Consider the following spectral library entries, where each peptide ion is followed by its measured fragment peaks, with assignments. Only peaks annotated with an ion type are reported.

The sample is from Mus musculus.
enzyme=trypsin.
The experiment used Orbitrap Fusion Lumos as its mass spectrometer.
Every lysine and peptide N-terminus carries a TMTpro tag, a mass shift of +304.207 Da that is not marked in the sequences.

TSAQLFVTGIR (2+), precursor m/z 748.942
-----
692.393=999 b(4)+
805.477=892 b(5)+
175.119=805 y(1)+
952.542=700 b(6)+
1091.621=599 y(10)+
406.262=364 b(1)+
305.214=330 tag ion
1004.591=295 y(9)+
564.332=279 b(3)+
120.081=266 F immonium
429.245=249 y(4)-NH3+
1051.610=226 b(7)+
446.272=217 y(4)+
933.551=215 y(8)+
345.225=193 y(3)+
493.294=178 b(2)+
328.198=176 y(3)-NH3+
545.341=142 y(5)+
378.267=124 a(1)+
1209.678=107 b(9)+
271.177=105 y(2)-NH3+
287.135=99 int. SAQ
934.529=93 b(6)-H2O+
158.092=91 y(1)-NH3+
400.220=89 int. SAQL
664.394=88 a(4)+
288.203=88 y(2)+
1152.650=75 b(8)+
-----
Est. probability: 0.99